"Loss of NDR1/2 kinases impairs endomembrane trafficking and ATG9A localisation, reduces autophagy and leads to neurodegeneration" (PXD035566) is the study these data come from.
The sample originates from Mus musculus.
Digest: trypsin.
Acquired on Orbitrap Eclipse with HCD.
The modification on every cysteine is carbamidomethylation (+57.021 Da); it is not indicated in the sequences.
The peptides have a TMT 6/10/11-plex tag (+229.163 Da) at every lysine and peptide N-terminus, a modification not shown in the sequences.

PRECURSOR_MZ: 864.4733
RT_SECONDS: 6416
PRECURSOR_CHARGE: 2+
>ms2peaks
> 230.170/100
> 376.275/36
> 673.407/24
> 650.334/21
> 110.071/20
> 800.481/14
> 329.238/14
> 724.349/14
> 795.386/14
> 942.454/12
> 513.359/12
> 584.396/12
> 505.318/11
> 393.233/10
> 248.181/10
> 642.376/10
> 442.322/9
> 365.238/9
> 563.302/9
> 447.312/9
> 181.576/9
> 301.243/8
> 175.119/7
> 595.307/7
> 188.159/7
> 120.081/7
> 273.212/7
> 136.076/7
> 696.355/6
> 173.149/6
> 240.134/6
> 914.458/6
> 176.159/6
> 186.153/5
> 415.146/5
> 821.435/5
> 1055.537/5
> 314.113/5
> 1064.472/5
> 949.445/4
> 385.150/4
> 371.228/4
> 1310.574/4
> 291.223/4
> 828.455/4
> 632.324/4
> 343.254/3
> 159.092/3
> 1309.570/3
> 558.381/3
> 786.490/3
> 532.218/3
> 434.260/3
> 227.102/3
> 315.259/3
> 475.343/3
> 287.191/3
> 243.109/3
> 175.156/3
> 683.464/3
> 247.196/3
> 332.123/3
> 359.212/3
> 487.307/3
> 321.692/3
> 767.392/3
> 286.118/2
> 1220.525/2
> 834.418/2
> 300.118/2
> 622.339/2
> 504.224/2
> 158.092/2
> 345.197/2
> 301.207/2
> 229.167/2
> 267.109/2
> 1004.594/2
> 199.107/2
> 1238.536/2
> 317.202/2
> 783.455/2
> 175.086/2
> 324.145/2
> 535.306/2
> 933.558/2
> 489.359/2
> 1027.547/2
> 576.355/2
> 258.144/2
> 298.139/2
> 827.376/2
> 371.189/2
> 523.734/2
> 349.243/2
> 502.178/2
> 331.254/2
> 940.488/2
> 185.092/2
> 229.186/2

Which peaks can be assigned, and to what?
m/z 120.081: Imm-F
m/z 136.076: Imm-Y
m/z 159.092: Imm-W
m/z 230.170: cleaved tag
m/z 298.139: int(PEA)
m/z 365.238: a(1)
m/z 376.275: y(1)
m/z 393.233: b(1)
m/z 447.312: y(2)
m/z 576.355: y(3)
m/z 595.307: b(2)
m/z 673.407: y(4)
m/z 696.355: a(3)
m/z 724.349: b(3)
m/z 767.392: a(4)
m/z 786.490: y(5)
m/z 795.386: b(4)
m/z 914.458: a(5)
m/z 933.558: y(6)
m/z 942.454: b(5)
m/z 1004.594: y(7)
m/z 1027.547: a(6)
m/z 1055.537: b(6)

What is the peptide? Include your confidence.
YW[+15.9949]EAFLPEAK (probable)

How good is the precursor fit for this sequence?
We calculate m/z 864.4741, so the error is -0.9 ppm.